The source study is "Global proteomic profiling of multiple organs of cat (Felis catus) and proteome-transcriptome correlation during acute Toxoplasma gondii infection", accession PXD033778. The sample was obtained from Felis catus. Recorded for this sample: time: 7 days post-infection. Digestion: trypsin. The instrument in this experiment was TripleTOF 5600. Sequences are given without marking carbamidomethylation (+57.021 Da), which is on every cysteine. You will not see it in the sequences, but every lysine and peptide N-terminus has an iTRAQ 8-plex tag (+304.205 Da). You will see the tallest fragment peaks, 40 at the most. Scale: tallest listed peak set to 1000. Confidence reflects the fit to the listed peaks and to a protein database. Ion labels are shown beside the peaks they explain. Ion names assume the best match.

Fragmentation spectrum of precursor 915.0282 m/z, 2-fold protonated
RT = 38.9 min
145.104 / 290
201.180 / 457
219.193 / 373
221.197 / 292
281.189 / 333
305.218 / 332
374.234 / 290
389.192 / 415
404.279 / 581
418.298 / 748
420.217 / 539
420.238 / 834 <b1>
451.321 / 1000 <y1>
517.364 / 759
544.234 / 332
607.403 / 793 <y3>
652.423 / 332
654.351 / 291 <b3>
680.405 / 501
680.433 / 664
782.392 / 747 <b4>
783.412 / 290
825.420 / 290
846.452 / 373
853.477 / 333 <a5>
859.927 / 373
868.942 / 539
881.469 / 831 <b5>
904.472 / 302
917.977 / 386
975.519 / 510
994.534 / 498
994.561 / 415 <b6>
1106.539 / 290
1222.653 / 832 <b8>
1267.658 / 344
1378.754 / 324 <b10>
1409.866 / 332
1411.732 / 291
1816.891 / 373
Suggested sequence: DAYQVILDGVK (very strong, 99%)
Elemental formula: C69[13C]14H137N19[15N]2O24
Precursor mass error: -7.5 ppm
Explained intensity: 34%
Bond coverage: 7 of 10
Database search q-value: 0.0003
Source protein: Apoptosis inhibitor 5 (API5, A0ABI7ZNT8)
Organism: Felis catus
Residues the ladder does not order: A2-Y3, L7-D8, G9-V10